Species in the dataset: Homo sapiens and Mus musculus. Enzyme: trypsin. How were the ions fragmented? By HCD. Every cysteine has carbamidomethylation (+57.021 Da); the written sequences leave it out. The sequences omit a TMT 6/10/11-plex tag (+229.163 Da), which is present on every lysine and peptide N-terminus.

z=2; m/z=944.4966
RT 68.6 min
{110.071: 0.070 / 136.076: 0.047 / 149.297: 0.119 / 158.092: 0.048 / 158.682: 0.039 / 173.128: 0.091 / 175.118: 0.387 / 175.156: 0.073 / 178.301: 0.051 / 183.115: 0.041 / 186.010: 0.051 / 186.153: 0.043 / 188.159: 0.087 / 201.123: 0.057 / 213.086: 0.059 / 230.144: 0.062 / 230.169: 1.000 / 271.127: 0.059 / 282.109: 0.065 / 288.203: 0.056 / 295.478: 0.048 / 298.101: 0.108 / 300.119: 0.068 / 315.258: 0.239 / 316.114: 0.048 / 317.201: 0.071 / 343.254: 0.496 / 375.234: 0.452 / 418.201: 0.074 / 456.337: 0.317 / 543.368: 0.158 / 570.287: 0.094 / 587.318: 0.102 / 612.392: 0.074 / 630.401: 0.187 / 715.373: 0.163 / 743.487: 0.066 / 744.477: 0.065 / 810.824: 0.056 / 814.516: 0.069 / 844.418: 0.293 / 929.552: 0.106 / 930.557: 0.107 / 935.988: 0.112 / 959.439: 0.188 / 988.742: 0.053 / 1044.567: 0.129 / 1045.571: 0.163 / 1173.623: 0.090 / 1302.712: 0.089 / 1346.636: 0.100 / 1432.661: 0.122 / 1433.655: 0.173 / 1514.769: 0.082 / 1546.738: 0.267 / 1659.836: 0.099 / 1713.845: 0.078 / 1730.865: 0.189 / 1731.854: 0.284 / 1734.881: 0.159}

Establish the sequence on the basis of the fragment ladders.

For the precursor at m/z 944.4966 in charge state 2+, the neutral mass is 1886.979 Da.

The y-ion series, read from the C-terminus, with a start of 19.018 (water plus a proton):
y1 175.118: +156.100 = R
y2 288.203: +113.085 = L/I
y3 375.234: +87.031 = S
y5 587.318: +212.084 = a gap, perhaps D + P
y6 715.373: +128.055 = Q
y7 844.418: +129.045 = E
y8 959.439: +115.021 = D
y 1432.661: +473.222 = unidentified residues
The last y ion falls 455.32 short of MH+, which corresponds to a mass that would fit L/I + L/I, after taking off the terminal +229.16

From the N-terminus, the b series, with one proton (1.007) as its origin:
b1 343.254: +342.247 = L/I with the terminal +229.16
b2 456.337: +113.083 = L/I
b3 543.368: +87.031 = S
b4 630.401: +87.033 = S
b5 743.487: +113.086 = L/I
b6 814.516: +71.029 = A
b7 929.552: +115.036 = D
b8 1044.567: +115.015 = D
b9 1173.623: +129.056 = E

These steps get as far as LLSSLADDEQ[212.084]SLR, leaving the gaps open. Read L as L or I.

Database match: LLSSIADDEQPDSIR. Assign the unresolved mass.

PD weighs 212.080, for the gap of 212.084.
The peptide's calculated mass is 1886.979 Da.

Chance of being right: 99%
What each peak is:
mz,ion
158.092,y1-NH3
173.128,int. LS-CO
175.118,y1
201.123,int. LS
213.086,int. PD
230.169,whole tag
282.109,int. PDS-H2O
288.203,y2
300.119,int. PDS
315.258,a1
343.254,b1
375.234,y3
456.337,b2
543.368,b3
570.287,y5-NH3
587.318,y5
612.392,b4-H2O
630.401,b4
715.373,y6
743.487,b5
814.516,b6
844.418,y7
929.552,b7
930.557,b7 isotope
935.988,parent-NH3^2
959.439,y8
1044.567,b8
1045.571,b8 isotope
1173.623,b9
1432.661,y13
1433.655,y13 isotope
1713.845,b14